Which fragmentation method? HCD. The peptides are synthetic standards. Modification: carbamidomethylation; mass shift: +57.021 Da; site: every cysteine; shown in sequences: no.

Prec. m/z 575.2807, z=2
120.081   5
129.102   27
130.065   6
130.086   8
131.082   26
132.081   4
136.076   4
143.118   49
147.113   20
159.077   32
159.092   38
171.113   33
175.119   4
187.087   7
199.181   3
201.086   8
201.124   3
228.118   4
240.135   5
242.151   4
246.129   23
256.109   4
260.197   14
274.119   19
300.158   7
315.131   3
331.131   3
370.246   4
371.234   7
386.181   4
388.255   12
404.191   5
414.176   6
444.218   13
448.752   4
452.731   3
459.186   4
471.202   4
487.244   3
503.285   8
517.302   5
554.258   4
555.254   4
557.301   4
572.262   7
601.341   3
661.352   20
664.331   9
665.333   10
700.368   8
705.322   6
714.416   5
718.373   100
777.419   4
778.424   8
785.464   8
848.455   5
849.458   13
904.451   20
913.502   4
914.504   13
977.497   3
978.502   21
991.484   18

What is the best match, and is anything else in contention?
- SASWGSADQLK (confident, 99%)

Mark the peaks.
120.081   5 unknown
129.102   27 y1-H2O
130.065   6 unknown
130.086   8 y1-NH3
131.082   26 a2
132.081   4 unknown
136.076   4 unknown
143.118   49 unknown
147.113   20 y1
159.077   32 b2
159.092   38 W immonium
171.113   33 unknown
175.119   4 unknown
187.087   7 unknown
199.181   3 unknown
201.086   8 unknown
201.124   3 unknown
228.118   4 unknown
240.135   5 unknown
242.151   4 QL internal
246.129   23 unknown
256.109   4 SW-H2O internal
260.197   14 y2
274.119   19 SW internal
300.158   7 unknown
315.131   3 ADQ internal
331.131   3 unknown
370.246   4 y3-H2O
371.234   7 unknown
386.181   4 unknown
388.255   12 y3
404.191   5 unknown
414.176   6 b4-H2O
444.218   13 y8-NH3 2+
448.752   4 unknown
452.731   3 y8 2+
459.186   4 unknown
471.202   4 b5-H2O
487.244   3 y9-H2O 2+
503.285   8 y4
517.302   5 unknown
554.258   4 unknown
555.254   4 unknown
557.301   4 unknown
572.262   7 unknown
601.341   3 unknown
661.352   20 y6
664.331   9 unknown
665.333   10 unknown
700.368   8 y7-H2O
705.322   6 unknown
714.416   5 unknown
718.373   100 y7
777.419   4 unknown
778.424   8 unknown
785.464   8 unknown
848.455   5 unknown
849.458   13 unknown
904.451   20 y8
913.502   4 unknown
914.504   13 unknown
977.497   3 unknown
978.502   21 unknown
991.484   18 y9

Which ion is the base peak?
That peak, m/z 718.373, is y7: the last 7 residues (GSADQLK), charge 1+.